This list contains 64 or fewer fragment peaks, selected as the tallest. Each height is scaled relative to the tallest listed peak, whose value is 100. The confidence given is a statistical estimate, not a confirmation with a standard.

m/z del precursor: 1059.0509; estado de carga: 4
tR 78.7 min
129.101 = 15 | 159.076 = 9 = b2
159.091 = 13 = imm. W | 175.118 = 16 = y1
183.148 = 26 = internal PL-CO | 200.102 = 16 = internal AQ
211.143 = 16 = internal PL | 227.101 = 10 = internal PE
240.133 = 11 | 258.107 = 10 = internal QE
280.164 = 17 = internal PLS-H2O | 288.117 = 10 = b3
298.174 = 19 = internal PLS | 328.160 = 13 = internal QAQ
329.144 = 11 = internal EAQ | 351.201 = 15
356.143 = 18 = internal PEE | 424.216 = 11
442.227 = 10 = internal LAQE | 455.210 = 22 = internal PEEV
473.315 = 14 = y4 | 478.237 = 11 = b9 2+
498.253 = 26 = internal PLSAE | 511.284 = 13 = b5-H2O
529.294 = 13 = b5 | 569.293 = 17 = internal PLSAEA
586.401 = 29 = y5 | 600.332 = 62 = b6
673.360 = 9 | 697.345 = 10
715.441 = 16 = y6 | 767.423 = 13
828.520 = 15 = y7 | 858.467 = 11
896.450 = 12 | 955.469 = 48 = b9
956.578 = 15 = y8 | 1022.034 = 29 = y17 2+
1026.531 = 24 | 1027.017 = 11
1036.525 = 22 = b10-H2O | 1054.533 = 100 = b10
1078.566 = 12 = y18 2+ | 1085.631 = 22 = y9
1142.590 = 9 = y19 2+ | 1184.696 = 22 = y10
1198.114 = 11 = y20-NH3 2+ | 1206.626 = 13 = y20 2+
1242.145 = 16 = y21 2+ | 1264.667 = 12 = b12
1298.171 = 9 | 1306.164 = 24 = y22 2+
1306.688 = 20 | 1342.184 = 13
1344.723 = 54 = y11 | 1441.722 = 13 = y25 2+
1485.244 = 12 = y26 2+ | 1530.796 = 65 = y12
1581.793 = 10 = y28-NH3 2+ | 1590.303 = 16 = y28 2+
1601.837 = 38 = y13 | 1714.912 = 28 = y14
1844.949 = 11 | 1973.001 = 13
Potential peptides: {"ASEKLAPEEVPLSAEAQAQQLAQELAWC[Carbamidomethyl]VEQLELGLKR": 0.99}
Modified residues: carbamidomethylation on C28
Molecular formula: C185H302N50O61S
Theoretical neutral mass: 4232.1787 Da
Mass error: -1.0 ppm
Share of listed intensity explained: 83%
Cleavages seen: 26 of 37
Organism: Homo sapiens
Observed mass: 4232.174 Da

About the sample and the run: Taxon: Homo sapiens. Sample details: clinical group: histologically normal; time: fetal; material: testis; extract: basic reversed-phase peptide fractionation; method: basic reversed-phase fractionation, LTQ Orbitrap Elite; fraction: 19. The proteins had been digested by trypsin. The method of fragmentation was HCD.